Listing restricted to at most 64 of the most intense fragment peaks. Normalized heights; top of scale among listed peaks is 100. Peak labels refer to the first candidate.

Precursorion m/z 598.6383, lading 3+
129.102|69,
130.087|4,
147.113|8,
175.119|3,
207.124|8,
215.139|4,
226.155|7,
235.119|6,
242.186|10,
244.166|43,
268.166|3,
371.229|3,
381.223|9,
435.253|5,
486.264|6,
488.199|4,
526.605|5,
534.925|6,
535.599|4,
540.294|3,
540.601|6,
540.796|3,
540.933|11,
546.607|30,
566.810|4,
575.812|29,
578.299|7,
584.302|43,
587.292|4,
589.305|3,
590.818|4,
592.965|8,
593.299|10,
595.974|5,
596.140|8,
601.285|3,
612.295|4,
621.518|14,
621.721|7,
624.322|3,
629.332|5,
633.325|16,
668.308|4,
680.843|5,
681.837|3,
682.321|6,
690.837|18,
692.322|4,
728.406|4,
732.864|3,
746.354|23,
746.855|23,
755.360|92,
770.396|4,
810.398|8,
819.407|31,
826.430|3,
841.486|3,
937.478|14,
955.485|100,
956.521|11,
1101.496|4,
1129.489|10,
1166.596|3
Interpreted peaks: a1 at 129.102; y1-NH3 at 130.087; y1 at 147.113; PH-CO internal at 207.124; TI internal at 215.139; PH internal at 235.119; b2-NH3 at 268.166; y3 at 381.223; KEDD internal at 488.199; y9^2 at 540.294; y9^2 isotope at 540.796; y14^3 at 546.607; y10-H2O^2 at 566.810; y10^2 at 575.812; precursor-NH3^3 at 592.965; precursor-NH3^3 isotope at 593.299; y5 at 612.295; y11-H2O^2 at 624.322; y11^2 at 633.325; y12-H2O^2 at 681.837; y12-NH3^2 at 682.321; y12^2 at 690.837; y13-H2O^2 at 746.354; y13-H2O^2 isotope at 746.855; y13^2 at 755.360; y14-H2O^2 at 810.398; y14^2 at 819.407; y7 at 826.430
Potential peptides: {"[Carbamyl]-IKEDDAPRTIAC[Carbamidomethyl]PHK": "90%", "[Carbamyl]-IKEDDAPRTIAC[Carbamidomethyl]HPK": "10%"}
Theoretical neutral mass: 1792.8890 Da | Precursor error: +2.3 ppm | Explained intensity: 53% | Cleavages seen: 10 of 14 | Protein: Transcriptional repressor protein YY1 (YY1, P25490) | Protein positions: 287-301 | Observed mass: 1792.893 Da | Stretches of unproven order: P7-R8, T9-I10, A11-C12, P13-H14

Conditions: Sample source (organism): Homo sapiens. The sample: strain: U2OS; treatment: untreated; time: 0 h; extract: His10-SUMO-2 conjugate purification (denaturing). Enzyme used for proteolysis: trypsin. MS2 fragmentation method: HCD.